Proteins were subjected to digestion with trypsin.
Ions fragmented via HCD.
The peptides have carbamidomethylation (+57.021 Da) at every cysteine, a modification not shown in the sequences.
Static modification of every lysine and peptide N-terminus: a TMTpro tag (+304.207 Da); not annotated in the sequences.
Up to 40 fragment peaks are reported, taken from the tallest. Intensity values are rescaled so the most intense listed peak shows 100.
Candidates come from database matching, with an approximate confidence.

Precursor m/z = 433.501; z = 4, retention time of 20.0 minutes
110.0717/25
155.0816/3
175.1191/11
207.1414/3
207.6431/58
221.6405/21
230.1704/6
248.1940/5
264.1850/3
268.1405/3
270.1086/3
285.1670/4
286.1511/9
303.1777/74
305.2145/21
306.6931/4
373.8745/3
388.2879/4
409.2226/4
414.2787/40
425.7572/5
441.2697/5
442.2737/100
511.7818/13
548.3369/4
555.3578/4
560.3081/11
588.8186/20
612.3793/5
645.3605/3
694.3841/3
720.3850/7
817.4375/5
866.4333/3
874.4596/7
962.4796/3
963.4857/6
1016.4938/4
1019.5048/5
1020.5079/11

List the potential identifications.
HIGPGDKDQR
ID confidence: near certain, 99%

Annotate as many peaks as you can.
110.0717 -> imm H; 155.0816 -> internal-GP; 175.1191 -> y1; 221.6405 -> b1^2; 270.1086 -> internal-PGD; 285.1670 -> y2-18; 286.1511 -> y2-17; 303.1777 -> y2; 305.2145 -> tag ion; 306.6931 -> b3^2; 373.8745 -> y7^3; 414.2787 -> a1; 425.7572 -> y4^2; 442.2737 -> b1; 511.7818 -> y6^2; 548.3369 -> internal-DK; 555.3578 -> b2; 560.3081 -> y7^2; 588.8186 -> y8^2; 612.3793 -> b3; 645.3605 -> y9^2; 720.3850 -> internal-GDKD; 817.4375 -> internal-PGDKD

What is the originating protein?
Glycine dehydrogenase (decarboxylating), mitochondrial (GLDC, P23378, Homo sapiens), residues 67 to 76.

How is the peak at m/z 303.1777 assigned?
That's y2 at m/z 303.1777, in other words the last 2 residues (QR), charge 1+.

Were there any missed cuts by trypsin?
Missed after K7; count 1.

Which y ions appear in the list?
y1, y2, y4, y6, y7, y8 and y9.